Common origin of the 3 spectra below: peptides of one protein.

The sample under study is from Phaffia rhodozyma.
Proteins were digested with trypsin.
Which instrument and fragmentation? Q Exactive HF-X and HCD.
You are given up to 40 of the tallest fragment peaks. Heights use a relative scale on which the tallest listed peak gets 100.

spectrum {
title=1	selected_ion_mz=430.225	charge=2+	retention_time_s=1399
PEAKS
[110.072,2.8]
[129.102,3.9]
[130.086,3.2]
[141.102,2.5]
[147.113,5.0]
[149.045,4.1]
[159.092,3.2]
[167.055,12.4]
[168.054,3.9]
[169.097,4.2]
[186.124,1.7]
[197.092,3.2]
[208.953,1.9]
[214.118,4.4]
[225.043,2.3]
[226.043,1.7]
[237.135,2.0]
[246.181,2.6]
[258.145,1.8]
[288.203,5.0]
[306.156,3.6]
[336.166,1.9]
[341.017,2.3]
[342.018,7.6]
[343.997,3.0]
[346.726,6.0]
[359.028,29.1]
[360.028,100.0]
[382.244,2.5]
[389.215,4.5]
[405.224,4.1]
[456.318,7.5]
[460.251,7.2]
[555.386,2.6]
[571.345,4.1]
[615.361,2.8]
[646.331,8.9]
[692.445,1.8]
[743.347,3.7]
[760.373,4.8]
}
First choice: VNWANQK (0.99)
Labelled peaks: [(147.113, "y1"), (389.215, "y3"), (460.251, "y4"), (646.331, "y5"), (760.373, "y6"), (214.118, "b2"), (129.102, "y1-18"), (130.086, "y1-17"), (258.145, "y2-17"), (743.347, "y6-17"), (197.092, "b2-17"), (186.124, "a2"), (159.092, "imm W")]
Likely co-fragmented peptide: PAHVPIVK, 2+, precursor 430.77. Ions: b2 169.097, y2 246.181, b3 306.156, b4 405.224, y4 456.318, y5 555.386, b6 615.361, y6 692.445

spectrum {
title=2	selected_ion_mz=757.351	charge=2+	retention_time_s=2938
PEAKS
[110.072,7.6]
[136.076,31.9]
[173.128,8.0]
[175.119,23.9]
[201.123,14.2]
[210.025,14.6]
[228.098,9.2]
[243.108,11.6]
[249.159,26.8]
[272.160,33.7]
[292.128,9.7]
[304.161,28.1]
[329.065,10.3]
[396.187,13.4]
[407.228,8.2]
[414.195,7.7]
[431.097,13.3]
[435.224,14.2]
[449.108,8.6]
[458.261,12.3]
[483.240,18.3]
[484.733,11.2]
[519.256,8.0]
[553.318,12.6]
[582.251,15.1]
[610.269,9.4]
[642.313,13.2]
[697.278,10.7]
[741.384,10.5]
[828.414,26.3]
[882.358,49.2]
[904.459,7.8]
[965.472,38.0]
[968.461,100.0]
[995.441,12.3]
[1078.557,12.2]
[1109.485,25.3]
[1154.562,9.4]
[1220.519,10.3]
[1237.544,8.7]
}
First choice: IYQNLGQDYDER (0.99)
Labelled peaks: [(175.119, "y1"), (304.161, "y2"), (582.251, "y4"), (697.278, "y5"), (882.358, "y7"), (995.441, "y8"), (1109.485, "y9"), (1237.544, "y10"), (519.256, "b4"), (1220.519, "y10-17"), (610.269, "y10-18^2"), (249.159, "a2"), (414.195, "internal LGQD"), (136.076, "imm Y")]

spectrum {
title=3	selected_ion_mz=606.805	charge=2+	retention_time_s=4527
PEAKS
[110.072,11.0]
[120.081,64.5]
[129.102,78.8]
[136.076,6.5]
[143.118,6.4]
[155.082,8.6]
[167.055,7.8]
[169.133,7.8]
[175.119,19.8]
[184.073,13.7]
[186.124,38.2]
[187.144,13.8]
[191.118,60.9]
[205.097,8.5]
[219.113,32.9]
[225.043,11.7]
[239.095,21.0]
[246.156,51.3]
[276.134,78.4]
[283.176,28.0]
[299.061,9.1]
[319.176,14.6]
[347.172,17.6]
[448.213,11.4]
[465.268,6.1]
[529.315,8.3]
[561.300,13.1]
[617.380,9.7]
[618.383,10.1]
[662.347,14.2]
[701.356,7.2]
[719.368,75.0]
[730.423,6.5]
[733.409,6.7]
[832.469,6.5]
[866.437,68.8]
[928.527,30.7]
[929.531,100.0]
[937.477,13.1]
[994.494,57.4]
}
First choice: AFGAFGTLSDAR (0.99)
Labelled peaks: [(175.119, "y1"), (246.156, "y2"), (448.213, "y4"), (561.300, "y5"), (662.347, "y6"), (719.368, "y7"), (866.437, "y8"), (937.477, "y9"), (994.494, "y10"), (219.113, "b2"), (276.134, "b3"), (347.172, "b4"), (701.356, "y7-18"), (191.118, "a2"), (319.176, "a4"), (205.097, "internal FG"), (120.081, "imm F")]

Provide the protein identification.
Polyadenylate-binding protein (A0A0F7ST56).

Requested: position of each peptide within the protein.
IYQNLGQDYDER (106-117), AFGAFGTLSDAR (436-447), VNWANQK (490-496).

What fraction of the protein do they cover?
31 of 736 amino acid residues (4%).